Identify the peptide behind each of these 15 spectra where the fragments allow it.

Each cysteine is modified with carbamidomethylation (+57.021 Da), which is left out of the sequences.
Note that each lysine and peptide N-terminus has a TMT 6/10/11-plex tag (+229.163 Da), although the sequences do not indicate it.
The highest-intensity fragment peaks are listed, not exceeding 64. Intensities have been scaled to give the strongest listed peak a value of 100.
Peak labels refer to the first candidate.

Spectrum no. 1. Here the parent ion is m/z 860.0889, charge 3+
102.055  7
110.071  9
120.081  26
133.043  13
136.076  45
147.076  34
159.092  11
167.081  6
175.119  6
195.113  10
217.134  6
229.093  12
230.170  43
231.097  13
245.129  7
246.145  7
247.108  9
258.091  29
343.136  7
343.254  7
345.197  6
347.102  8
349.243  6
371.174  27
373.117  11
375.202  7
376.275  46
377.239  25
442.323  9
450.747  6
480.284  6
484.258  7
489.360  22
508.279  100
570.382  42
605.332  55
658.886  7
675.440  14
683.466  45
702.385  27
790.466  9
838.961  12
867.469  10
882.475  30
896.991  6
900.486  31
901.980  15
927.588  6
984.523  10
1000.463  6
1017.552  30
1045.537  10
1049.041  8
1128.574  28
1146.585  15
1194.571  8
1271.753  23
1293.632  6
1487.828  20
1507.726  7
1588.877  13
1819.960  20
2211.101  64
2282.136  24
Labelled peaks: 508.279: b2, 605.332: b3, 136.076: Imm-Y, 230.170: whole tag, 147.076: y1, 900.486: b6, 882.475: b6-H2O, 371.174: int(PCI), 702.385: b4, 120.081: Imm-F, 377.239: b1, 1146.585: b8-H2O, 133.043: Imm-C(cam), 373.117: int(DPC), 1045.537: b7-H2O, 102.055: Imm-E, 246.145: y2, 484.258: int(PCIL), 1507.726: b11, 343.136: int(NNN), 1293.632: b9, 480.284: a2, 349.243: a1
Peptide: FMPPPTYTEVDPCILNNNVQ [probable]
Theoretical neutral mass: 2577.2446 Da; Share of listed intensity explained: 46%

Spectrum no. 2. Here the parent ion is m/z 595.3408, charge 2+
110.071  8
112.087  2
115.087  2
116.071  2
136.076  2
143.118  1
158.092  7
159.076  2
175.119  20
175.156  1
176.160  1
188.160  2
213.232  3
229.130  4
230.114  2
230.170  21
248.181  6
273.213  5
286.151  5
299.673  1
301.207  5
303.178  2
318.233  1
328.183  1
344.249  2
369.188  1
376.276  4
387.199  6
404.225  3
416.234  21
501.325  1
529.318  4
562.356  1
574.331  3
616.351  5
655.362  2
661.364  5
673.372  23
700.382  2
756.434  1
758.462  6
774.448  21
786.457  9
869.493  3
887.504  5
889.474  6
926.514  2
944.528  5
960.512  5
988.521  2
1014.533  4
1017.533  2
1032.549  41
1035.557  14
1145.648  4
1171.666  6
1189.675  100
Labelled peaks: 1189.675: precursor, 673.372: b5, 774.448: y8, 230.170: whole tag, 416.234: b2, 175.119: y1, 786.457: b6, 158.092: y1-NH3, 758.462: a6, 889.474: y9, 387.199: y4-NH3, 286.151: y3-NH3, 301.207: b1, 661.364: y7, 887.504: b7, 616.351: b4, 944.528: b8, 273.213: a1, 229.130: y2-NH3, 529.318: b3, 574.331: y6, 869.493: b7-H2O, 404.225: y4, 112.087: Imm-R-NH3, 303.178: y3, 926.514: b8-H2O, 655.362: b5-H2O, 159.076: int(TG), 230.114: int(TGA), 756.434: y8-H2O, 501.325: a3
Peptide: ADLSGITGAR [secure]
Theoretical neutral mass: 1188.6665 Da; Share of listed intensity explained: 72%

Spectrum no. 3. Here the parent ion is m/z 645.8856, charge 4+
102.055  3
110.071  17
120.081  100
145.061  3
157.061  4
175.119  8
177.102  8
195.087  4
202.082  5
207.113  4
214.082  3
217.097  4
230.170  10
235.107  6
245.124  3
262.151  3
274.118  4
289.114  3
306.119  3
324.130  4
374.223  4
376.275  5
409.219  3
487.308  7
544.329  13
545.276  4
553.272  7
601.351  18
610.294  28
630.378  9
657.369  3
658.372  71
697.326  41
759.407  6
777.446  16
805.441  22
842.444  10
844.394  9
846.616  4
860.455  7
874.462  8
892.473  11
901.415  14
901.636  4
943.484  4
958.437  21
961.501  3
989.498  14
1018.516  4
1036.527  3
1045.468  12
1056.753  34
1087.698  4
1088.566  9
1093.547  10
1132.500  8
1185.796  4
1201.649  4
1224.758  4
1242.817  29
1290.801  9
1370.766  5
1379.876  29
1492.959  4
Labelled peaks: 1056.753: y5, 1242.817: y7, 1379.876: y8, 110.071: Imm-H, 989.498: b7, 842.444: b6-H2O, 230.170: whole tag, 1088.566: b8, 860.455: b6, 759.407: b5, 376.275: y1, 545.276: b3, 324.130: int(HGE), 1201.649: b9, 1185.796: y6, 1492.959: y9, 846.616: y3, 102.055: Imm-E, 306.119: int(HGE-H2O), 961.501: a7
Peptide: EGETITEVIHGEPIIKK [secure]
Theoretical neutral mass: 2579.5143 Da; Share of listed intensity explained: 28%

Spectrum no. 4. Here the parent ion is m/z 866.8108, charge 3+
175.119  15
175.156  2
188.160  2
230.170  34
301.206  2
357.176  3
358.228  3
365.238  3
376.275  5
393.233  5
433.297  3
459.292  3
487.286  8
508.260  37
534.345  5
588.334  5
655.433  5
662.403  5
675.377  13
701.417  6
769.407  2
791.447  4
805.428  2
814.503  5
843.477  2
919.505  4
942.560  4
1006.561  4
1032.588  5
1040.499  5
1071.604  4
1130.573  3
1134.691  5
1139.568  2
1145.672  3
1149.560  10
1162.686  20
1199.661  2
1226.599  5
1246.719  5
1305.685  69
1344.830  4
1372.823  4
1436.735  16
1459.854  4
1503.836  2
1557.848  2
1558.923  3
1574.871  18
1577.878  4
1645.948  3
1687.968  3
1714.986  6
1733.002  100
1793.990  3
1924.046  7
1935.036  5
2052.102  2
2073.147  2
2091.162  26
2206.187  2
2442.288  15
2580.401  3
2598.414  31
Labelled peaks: 508.260: b2, 230.170: whole tag, 2598.414: precursor, 2091.162: y17, 1162.686: b6, 1436.735: y13, 175.119: y1, 675.377: y6, 1924.046: b13, 655.433: int(PSLK), 1134.691: a6, 393.233: b1, 1040.499: y9, 1226.599: y11, 1459.854: b9, 1344.830: a8, 1372.823: b8, 1793.990: y14, 1558.923: b10, 365.238: a1, 1645.948: b11, 2052.102: b14, 2206.187: y18, 2073.147: y17-H2O, 1139.568: y10, 805.428: b5
Peptide: YDPSLKPLSVSYDQATSLR [secure]
Theoretical neutral mass: 2597.4107 Da; Share of listed intensity explained: 43%

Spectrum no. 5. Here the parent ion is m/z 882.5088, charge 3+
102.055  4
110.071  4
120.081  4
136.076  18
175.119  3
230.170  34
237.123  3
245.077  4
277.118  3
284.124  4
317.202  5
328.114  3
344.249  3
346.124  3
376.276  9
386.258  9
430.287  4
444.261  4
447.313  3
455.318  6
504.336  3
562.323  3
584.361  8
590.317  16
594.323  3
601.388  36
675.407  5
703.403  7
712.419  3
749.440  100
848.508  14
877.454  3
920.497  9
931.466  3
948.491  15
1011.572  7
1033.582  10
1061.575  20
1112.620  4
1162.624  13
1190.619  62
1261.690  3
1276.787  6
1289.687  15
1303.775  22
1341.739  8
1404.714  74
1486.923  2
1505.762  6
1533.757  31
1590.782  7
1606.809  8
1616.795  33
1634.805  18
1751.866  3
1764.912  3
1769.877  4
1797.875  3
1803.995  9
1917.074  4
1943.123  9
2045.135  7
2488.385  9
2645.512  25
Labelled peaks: 601.388: y4, 230.170: whole tag, 2645.512: precursor, 590.317: b3, 376.276: y1, 1943.123: y13, 1803.995: b11, 1341.739: y10, 584.361: y4-NH3, 703.403: b4, 2045.135: b13, 317.202: b1, 675.407: a4, 1917.074: b12, 430.287: b2, 120.081: Imm-F, 102.055: Imm-E, 712.419: y5-NH3, 504.336: y3, 562.323: a3, 447.313: y2
Peptide: SLCIPFKPLCELQPGAK [secure]
Theoretical neutral mass: 2644.5053 Da; Share of listed intensity explained: 26%

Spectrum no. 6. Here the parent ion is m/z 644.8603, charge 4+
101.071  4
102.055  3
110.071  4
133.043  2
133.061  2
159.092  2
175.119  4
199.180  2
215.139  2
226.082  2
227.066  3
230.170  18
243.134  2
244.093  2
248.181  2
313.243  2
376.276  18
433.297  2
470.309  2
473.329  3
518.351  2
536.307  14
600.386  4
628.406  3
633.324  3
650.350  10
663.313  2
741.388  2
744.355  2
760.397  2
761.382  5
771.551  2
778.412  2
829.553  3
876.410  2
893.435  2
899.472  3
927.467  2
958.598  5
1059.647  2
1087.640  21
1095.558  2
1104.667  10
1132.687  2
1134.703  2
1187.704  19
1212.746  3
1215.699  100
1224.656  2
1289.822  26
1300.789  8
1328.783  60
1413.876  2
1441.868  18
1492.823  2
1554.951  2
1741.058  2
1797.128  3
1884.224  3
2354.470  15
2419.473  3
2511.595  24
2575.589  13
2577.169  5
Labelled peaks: 1215.699: b6, 1328.783: b7, 1087.640: b5, 1187.704: a6, 376.276: y1, 1441.868: b8, 230.170: whole tag, 536.307: y2, 650.350: y3, 1300.789: a7, 958.598: b4, 761.382: y4-NH3, 101.071: Imm-Q, 102.055: Imm-E, 633.324: y3-NH3, 829.553: b3, 215.139: int(LE-CO), 1554.951: b9, 243.134: int(LE), 1059.647: a5, 893.435: y5, 133.043: Imm-C(cam), 244.093: int(DQ), 1413.876: a8, 778.412: y4, 876.410: y5-NH3, 760.397: y4-H2O
Peptide: KLEEEQIILEDQNCK [secure]
Theoretical neutral mass: 2575.4136 Da; Share of listed intensity explained: 67%

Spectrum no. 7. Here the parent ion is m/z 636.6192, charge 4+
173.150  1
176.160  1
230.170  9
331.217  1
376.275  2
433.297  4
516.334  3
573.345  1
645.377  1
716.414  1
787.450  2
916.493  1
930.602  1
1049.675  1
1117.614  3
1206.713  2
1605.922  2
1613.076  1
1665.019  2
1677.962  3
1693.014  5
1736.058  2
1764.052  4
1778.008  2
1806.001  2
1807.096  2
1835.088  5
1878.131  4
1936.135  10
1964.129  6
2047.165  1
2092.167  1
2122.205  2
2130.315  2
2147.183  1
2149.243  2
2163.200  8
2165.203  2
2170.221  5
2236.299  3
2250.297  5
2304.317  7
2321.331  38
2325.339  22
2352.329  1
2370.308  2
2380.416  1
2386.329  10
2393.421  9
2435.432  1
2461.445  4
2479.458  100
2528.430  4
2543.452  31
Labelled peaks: 2543.452: precursor, 1936.135: a11, 230.170: whole tag, 1964.129: b11, 1693.014: b8, 1835.088: b10, 1764.052: b9, 433.297: y2, 516.334: y3-CH4SO, 1665.019: a8, 1807.096: a10, 2149.243: y13-CH4SO, 787.450: y6-CH4SO, 1206.713: b6, 1736.058: a9, 376.275: y1, 331.217: b1, 645.377: y4-CH4SO, 716.414: y5-CH4SO, 2047.165: b12-CH4SO, 916.493: y7-CH4SO, 573.345: b3, 930.602: b4
Peptide: TIEKFEKEAAEM(ox)GK [probable]
Theoretical neutral mass: 2542.4488 Da; Share of listed intensity explained: 28%

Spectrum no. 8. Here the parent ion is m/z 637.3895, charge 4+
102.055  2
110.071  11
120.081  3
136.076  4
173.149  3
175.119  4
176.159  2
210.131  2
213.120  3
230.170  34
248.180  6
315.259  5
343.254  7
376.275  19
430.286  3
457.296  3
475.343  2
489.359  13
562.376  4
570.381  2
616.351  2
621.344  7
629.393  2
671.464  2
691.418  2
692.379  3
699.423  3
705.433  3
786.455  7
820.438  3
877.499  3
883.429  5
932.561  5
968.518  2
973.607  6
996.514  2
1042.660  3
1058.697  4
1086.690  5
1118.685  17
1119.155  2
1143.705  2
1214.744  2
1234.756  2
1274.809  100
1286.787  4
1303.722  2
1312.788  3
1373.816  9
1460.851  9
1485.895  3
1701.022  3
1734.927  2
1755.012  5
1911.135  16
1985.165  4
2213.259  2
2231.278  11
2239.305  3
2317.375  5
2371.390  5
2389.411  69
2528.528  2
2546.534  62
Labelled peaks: 2546.534: precursor, 230.170: whole tag, 376.275: y1, 1460.851: y8, 973.607: b5, 1086.690: b6, 562.376: y3, 1058.697: a6, 1985.165: b11, 1312.788: b8, 877.499: y5, 102.055: Imm-E, 1234.756: y6, 475.343: y2, 691.418: y4, 616.351: b4
Peptide: GLSEKLPEKWESVK [probable]
Theoretical neutral mass: 2545.5291 Da; Share of listed intensity explained: 30%

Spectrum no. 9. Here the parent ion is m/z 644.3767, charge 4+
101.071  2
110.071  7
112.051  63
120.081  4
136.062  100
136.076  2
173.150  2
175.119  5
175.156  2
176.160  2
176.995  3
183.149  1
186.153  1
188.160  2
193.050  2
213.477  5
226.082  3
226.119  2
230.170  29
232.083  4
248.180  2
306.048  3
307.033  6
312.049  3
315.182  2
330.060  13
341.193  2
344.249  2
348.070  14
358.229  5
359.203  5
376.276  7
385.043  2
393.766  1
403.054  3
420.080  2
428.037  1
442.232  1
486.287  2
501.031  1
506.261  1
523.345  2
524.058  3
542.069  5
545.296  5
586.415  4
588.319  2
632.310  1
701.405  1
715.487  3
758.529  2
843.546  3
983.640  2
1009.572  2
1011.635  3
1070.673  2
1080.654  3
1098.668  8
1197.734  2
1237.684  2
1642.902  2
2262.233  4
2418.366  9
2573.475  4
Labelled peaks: 230.170: whole tag, 1098.668: b7, 376.276: y1, 120.081: Imm-F, 1011.635: b6, 843.546: b4, 715.487: b2, 1080.654: b7-H2O, 523.345: y2, 1070.673: a7, 1197.734: b8, 101.071: Imm-Q, 758.529: a3, 983.640: a6, 393.766: b3^2, 506.261: y6^2
Peptide: KQAGPASVPLRTEEEFK [probable]
Theoretical neutral mass: 2573.4786 Da; Share of listed intensity explained: 19%

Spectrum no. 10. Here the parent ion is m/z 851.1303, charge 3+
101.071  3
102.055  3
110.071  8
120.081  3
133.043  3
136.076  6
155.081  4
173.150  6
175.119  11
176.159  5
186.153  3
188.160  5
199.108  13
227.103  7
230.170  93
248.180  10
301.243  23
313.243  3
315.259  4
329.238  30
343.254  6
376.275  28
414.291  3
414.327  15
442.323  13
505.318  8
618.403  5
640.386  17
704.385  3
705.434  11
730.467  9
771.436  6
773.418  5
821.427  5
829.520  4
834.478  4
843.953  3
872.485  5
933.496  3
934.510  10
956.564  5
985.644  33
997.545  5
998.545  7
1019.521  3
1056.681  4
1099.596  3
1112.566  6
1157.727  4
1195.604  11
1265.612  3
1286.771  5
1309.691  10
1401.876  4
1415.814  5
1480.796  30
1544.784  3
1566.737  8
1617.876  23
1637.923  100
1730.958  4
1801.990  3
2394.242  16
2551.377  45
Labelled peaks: 230.170: whole tag, 2551.377: precursor, 985.644: b5, 1617.876: b11, 175.119: y1, 934.510: y8, 1566.737: y14, 343.254: b1, 136.076: Imm-Y, 1286.771: b8, 821.427: y7, 1415.814: b9, 1730.958: b12, 315.259: a1, 1056.681: b6, 1157.727: b7, 102.055: Imm-E, 1265.612: y11, 101.071: Imm-Q, 414.291: b2, 1801.990: b13
Peptide: LAKVDATEESDLAQQYGVR [secure]
Theoretical neutral mass: 2550.3695 Da; Share of listed intensity explained: 37%

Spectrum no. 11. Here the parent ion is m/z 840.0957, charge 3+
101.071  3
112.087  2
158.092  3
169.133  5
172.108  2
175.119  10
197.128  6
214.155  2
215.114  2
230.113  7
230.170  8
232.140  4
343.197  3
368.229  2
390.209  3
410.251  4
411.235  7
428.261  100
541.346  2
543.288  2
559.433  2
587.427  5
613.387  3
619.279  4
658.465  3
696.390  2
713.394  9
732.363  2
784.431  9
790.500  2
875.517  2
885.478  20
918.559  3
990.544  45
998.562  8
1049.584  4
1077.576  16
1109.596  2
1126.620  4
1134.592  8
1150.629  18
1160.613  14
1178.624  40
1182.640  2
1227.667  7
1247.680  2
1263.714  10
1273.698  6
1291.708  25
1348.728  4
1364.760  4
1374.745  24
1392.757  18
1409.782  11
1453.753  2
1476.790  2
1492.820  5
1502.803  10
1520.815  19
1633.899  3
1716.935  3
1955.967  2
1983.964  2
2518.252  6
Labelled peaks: 175.119: y1, 230.170: whole tag, 101.071: Imm-Q, 158.092: y1-NH3, 112.087: Imm-R-NH3, 1453.753: y12
Peptide: TMNNFLDREQYGQYALAVR [uncertain]

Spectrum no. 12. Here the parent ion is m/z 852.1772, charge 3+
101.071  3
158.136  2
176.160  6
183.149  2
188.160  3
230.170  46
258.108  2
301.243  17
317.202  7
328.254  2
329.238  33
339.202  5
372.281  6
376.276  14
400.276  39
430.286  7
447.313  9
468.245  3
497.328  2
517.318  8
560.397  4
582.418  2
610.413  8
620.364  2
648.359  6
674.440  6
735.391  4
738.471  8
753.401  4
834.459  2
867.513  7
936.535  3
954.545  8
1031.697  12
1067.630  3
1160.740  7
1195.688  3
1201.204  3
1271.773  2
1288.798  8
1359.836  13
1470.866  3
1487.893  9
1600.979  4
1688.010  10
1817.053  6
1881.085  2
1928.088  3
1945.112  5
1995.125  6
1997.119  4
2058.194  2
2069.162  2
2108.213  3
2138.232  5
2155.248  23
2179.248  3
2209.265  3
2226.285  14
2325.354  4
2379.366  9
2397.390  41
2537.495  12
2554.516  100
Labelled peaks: 2554.516: precursor, 230.170: whole tag, 400.276: b2, 329.238: b1, 2155.248: y15, 301.243: a1, 2226.285: y16, 376.276: y1, 1359.836: y8, 1031.697: y5, 1688.010: y11, 1487.893: y9, 447.313: y2, 610.413: b4, 738.471: b5, 1288.798: y7, 954.545: b7, 1160.740: y6, 430.286: y2-NH3, 867.513: b6, 674.440: y4, 1995.125: b14, 372.281: a2, 1817.053: y12, 1945.112: y13, 2138.232: y15-NH3, 339.202: int(PLQ), 560.397: y3, 1600.979: y10, 936.535: b7-H2O, 468.245: int(PLQE), 1470.866: y9-NH3, 2179.248: b16, 1928.088: y13-NH3, 2108.213: b15, 1067.630: b8, 1195.688: b9, 101.071: Imm-Q, 2209.265: y16-NH3, 2058.194: y14, 258.108: int(QE), 582.418: a4, 1881.085: b13, 1271.773: y7-NH3, 497.328: b3
Peptide: VAPLQESIQAQEKNLAK [secure]
Theoretical neutral mass: 2553.5099 Da; Share of listed intensity explained: 80%

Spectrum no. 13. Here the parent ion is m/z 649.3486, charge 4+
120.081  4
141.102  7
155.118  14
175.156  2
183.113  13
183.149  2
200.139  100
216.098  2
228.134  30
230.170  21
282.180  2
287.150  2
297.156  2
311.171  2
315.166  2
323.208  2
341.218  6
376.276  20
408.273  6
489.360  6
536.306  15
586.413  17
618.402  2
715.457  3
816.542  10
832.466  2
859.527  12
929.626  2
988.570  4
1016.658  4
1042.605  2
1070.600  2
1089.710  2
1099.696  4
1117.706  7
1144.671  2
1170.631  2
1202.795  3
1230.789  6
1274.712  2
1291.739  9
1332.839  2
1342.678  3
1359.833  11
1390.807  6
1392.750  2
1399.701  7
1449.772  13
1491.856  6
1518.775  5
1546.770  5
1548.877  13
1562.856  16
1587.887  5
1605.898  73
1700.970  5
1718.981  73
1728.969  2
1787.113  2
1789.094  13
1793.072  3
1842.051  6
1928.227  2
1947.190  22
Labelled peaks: 230.170: whole tag, 376.276: y1, 1399.701: b11, 489.360: y2, 1546.770: b12, 1518.775: a12, 120.081: Imm-F, 1342.678: b10, 618.402: y3, 1170.631: b8
Peptide: IVDRIDNDGDGFVTTEELK [probable]
Theoretical neutral mass: 2593.3641 Da; Share of listed intensity explained: 11%

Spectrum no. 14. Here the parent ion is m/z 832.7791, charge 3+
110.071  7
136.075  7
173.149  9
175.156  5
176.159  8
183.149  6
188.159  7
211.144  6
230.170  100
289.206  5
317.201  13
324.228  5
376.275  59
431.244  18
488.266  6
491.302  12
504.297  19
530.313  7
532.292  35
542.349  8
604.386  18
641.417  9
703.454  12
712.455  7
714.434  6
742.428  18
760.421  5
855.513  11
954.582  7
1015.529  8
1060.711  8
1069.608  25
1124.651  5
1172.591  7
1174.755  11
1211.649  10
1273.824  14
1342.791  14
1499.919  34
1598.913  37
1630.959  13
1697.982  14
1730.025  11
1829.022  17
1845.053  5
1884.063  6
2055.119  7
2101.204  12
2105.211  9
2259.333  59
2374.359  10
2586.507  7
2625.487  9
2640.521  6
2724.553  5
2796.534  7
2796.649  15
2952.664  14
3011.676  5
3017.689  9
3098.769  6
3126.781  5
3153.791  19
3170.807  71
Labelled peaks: 230.170: whole tag, 504.297: y4-H2O, 1211.649: y10, 641.417: b4, 542.349: b3, 1015.529: y8, 712.455: b5, 1172.591: b9, 110.071: Imm-H
Peptide: NVVVACENGLPVHLDQSIFR [probable]
Theoretical neutral mass: 2495.3158 Da; Share of listed intensity explained: 18%

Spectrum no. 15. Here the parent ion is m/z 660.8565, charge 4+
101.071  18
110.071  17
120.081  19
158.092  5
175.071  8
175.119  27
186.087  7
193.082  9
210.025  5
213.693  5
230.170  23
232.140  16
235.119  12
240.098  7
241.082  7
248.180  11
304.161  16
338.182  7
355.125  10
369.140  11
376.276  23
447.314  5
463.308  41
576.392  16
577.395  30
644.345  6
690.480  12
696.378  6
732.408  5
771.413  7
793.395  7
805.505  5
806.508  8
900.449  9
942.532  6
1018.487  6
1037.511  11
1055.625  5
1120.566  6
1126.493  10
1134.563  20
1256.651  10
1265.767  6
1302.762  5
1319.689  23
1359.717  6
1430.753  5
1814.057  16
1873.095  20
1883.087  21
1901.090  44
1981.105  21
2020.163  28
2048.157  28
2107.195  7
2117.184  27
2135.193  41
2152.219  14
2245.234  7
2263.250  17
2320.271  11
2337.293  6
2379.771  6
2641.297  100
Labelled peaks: 1901.090: b13, 2135.193: b15, 2048.157: b14, 2020.163: a14, 2117.184: b15-H2O, 230.170: whole tag, 1883.087: b13-H2O, 1873.095: a13, 120.081: Imm-F, 101.071: Imm-Q, 2263.250: b16, 1814.057: b12, 2320.271: b17, 193.082: y2, 175.071: y2-H2O, 2107.195: a15, 2245.234: b16-H2O, 942.532: b13-NH3^2
Peptide: QTRPILKEQSSSSFSQGQSS [probable]
Theoretical neutral mass: 2639.3921 Da; Share of listed intensity explained: 37%

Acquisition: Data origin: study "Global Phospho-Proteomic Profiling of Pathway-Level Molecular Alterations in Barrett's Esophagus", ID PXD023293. Species sampled: Homo sapiens. Digest: trypsin. Instrument = Q Exactive HF-X. Fragment m/z values are singly charged equivalents where a charge could be assigned, and as recorded otherwise.